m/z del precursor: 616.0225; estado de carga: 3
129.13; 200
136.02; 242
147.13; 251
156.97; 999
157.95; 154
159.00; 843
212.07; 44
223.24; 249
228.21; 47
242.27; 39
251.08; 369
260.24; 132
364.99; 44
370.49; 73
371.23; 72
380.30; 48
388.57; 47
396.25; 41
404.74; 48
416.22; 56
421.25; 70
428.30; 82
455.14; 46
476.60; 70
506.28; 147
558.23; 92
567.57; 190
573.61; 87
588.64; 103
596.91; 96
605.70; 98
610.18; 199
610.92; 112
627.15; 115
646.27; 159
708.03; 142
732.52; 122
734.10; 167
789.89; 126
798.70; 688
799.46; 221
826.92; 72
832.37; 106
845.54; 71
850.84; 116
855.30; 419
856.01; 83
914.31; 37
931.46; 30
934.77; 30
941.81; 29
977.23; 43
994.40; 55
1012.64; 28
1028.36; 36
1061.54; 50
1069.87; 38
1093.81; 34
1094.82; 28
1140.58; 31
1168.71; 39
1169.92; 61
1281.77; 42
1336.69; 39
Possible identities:
1. HLEVQVEVREAKPALK | 99%
Elemental formula: C82H140N24O24
Monoisotopic mass: 1845.0472 Da
Precursor mass error: -0.8 ppm
Share of listed intensity explained: 41%
Bonds covered: 9 of 15
Protein match: Band 4.1-like protein 2 (Epb41l2, O70318)
Location: 136-151
Organism: Mus musculus
Precursor neutral mass: 1845.046 Da
Order taken from the database: V4-V6, E7-E10, P13-A14
Fragment assignments:
129.13: y1-H2O
147.13: y1
223.24: a2
242.27: y2-H2O
251.08: b2
260.24: y2
380.30: b3
428.30: y4
506.28: y9^2 or b13^3
567.57: b15^3
627.15: y6
646.27: b11^2
734.10: y13^2
789.89: y14-NH3^2 or y14-H2O^2
798.70: y14^2
850.84: b15^2
855.30: y15^2
1140.58: y10

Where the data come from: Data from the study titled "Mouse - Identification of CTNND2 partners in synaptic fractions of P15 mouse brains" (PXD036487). Sample origin: Mus musculus. The protein sample was treated with trypsin for digestion. The instrument in this experiment was Orbitrap Fusion; ions were fragmented by HCD. Low-resolution MS/MS; allow 0.5 m/z on fragment masses.